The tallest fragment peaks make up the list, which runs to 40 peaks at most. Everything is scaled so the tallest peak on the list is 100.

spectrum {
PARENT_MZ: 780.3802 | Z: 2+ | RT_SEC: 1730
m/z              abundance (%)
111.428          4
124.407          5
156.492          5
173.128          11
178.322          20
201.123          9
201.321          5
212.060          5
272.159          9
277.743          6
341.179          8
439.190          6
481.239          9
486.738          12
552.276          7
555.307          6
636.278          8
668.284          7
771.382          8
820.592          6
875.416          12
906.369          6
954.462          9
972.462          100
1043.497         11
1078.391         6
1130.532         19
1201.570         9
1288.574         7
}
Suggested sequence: SIASASAPPAASEDASK (confidence 0.99)
PTMs: none; Calculated monoisotopic mass: 1558.7475 Da; Error: -1.0 ppm; Explained intensity: 67%; Bonds covered: 8 of 16; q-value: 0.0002; Protein's organism: Rhodotorula toruloides; Termini: one end was not made by the enzyme; Residues the ladder does not order: S1-I2, P9-A11, S12-K17
Explained peaks: 636.278 (y6), 875.416 (y9), 972.462 (y10), 486.738 (y10^2), 1043.497 (y11), 1130.532 (y12), 1201.570 (y13), 201.123 (b2), 272.159 (b3), 954.462 (y10-H2O), 341.179 (b4-H2O), 173.128 (a2), 771.382 (precursor-H2O^2)

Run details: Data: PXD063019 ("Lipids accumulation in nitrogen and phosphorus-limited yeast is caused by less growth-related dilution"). Organisms in this study: Yarrowia lipolytica and Rhodotorula toruloides. The sample: strain: IFO0880; material: cells; method: label-free data-dependent acquisition, Orbitrap Fusion Lumos. The peptides come from proteins digested with trypsin. Ion dissociation was performed by HCD.